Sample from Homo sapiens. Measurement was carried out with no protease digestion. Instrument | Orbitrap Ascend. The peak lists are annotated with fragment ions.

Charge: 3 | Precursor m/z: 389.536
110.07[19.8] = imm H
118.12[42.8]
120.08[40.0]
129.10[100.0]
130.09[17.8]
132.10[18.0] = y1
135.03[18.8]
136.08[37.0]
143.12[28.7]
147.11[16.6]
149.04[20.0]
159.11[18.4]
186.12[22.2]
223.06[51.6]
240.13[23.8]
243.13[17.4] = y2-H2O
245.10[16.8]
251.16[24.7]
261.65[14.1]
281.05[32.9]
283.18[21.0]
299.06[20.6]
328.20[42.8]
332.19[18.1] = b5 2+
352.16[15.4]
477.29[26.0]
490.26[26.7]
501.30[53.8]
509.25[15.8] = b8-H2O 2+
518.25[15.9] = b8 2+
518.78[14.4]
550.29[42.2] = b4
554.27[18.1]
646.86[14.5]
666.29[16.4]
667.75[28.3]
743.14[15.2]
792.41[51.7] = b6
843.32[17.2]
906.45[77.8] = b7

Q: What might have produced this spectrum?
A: RQQHLENEL (0.99)